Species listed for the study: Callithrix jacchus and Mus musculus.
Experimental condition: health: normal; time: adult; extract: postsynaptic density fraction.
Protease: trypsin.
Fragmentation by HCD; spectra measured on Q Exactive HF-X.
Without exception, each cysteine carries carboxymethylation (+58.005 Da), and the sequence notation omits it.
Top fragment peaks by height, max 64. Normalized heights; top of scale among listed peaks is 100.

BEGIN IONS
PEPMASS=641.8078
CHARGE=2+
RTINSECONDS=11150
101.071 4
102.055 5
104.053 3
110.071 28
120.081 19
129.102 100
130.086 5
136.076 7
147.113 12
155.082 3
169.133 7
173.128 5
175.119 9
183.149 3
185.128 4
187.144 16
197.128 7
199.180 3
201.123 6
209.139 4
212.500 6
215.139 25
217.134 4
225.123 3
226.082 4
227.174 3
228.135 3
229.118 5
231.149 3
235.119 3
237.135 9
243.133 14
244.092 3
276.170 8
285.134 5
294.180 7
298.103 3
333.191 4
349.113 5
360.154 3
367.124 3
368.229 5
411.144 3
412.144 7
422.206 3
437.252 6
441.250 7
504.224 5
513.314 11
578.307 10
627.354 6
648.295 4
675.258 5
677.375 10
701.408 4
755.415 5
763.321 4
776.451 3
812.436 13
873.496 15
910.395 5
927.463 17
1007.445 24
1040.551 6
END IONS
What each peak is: 102.055 = imm. E; 120.081 = imm. F; 129.102 = y1-18; 130.086 = y1-17; 147.113 = y1; 276.170 = b2; 333.191 = y2; 504.224 = y8^2; 648.295 = y5; 763.321 = y6; 910.395 = y7; 1007.445 = y8
Suggested sequence: FKPFDGEEWK (almost certain)
Calculated monoisotopic mass: 1281.6030 Da
Mass error: -1.5 ppm
Intensity explained: 35%
Backbone bonds with an ion: 6 of 9
Observed mass: 1281.601 Da
Residues the ladder does not order: F1-K2, G6-E8